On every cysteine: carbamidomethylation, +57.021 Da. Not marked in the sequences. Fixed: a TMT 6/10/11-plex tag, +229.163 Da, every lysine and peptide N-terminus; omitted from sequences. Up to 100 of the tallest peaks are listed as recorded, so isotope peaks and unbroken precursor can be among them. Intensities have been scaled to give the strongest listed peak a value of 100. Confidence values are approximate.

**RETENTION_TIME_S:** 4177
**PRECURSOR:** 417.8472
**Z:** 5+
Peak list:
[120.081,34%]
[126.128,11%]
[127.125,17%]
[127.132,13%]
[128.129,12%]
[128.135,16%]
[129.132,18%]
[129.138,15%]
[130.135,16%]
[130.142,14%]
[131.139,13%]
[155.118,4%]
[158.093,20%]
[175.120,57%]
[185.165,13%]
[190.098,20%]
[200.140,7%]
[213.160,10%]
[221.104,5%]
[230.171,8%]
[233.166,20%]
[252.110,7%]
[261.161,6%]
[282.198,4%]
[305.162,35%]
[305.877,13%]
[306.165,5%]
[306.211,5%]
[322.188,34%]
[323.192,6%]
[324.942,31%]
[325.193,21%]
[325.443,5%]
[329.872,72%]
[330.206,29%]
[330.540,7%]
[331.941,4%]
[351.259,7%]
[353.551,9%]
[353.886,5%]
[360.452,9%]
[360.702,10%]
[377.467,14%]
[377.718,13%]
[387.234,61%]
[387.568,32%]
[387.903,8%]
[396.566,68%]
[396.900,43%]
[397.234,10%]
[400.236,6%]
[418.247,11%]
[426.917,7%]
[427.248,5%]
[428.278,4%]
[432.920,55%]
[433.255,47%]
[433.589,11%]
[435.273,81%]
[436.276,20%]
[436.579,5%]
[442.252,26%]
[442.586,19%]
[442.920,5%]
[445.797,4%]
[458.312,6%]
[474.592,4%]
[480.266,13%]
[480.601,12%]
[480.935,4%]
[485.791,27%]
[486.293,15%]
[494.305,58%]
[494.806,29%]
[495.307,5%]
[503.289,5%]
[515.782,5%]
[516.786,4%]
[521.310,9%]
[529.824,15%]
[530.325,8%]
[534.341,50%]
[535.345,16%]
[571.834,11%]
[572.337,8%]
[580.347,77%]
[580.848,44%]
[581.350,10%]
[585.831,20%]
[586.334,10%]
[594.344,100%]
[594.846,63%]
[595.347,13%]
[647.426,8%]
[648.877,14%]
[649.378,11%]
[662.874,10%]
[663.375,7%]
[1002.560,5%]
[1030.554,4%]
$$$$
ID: KREDAEHNLVLFR
Estimated confidence: secure, 99%
Calculated mass: 2084.1897 Da
Explained intensity: 67%
Cleavages seen: 9 of 12
Protein match: Peripherin (Prph, P15331)
Species: Mus musculus
Neutral mass: 2084.200 Da
Peak identities: 594.344 b6²⁺, 435.273 y3, 329.872 b4³⁺, 396.566 b6³⁺, 594.846 b6²⁺ isotope, 494.305 b4²⁺, 175.120 y1, 534.341 y4, 396.900 b6³⁺ isotope, 305.162 y2-NH3, 120.081 Imm-F, 322.188 y2, 494.806 b4²⁺ isotope, 330.206 b4³⁺ isotope, 485.791 b4-NH3²⁺, 442.252 b7³⁺, 436.276 y3 isotope, 158.093 y1-NH3, 233.166 internal LF-CO, 585.831 b6-NH3²⁺, 442.586 b7³⁺ isotope, 129.132 tag reporter, 127.125 tag reporter, 130.135 tag reporter, 535.345 y4 isotope, 128.135 tag reporter, 529.824 b5²⁺, 129.138 tag reporter, 486.293 b4-NH3²⁺ isotope, 130.142 tag reporter, 185.165 internal LV-CO, 595.347 b6²⁺ 2nd isotope, 131.139 tag reporter, 480.266 b8³⁺, 127.132 tag reporter, 480.601 b8³⁺ isotope, 128.129 tag reporter, 126.128 tag reporter, 662.874 b7²⁺, 586.334 b6-NH3²⁺ isotope, 397.234 b6³⁺ 2nd isotope, 213.160 internal LV, 353.551 b5³⁺, 521.310 b5-NH3²⁺, 647.426 y5, 530.325 b5²⁺ isotope, 230.171 intact tag, 330.540 b4³⁺ 2nd isotope, 663.375 b7²⁺ isotope, 252.110 internal HN, 261.161 internal LF, 323.192 y2 isotope, 442.920 b7³⁺ 2nd isotope, 495.307 b4²⁺ 2nd isotope, 353.886 b5³⁺ isotope, 306.165 y2-NH3 isotope, 480.935 b8³⁺ 2nd isotope, 428.278 b3-NH3²⁺

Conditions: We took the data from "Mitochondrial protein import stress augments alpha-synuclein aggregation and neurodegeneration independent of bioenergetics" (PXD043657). Species of origin: Mus musculus. Conditions of this sample: material: spinal cord, Triton X-100 insoluble fraction; extract: 0.5% Triton X-100 insoluble fraction. The digesting enzyme was trypsin. These spectra were measured on Orbitrap Fusion Lumos.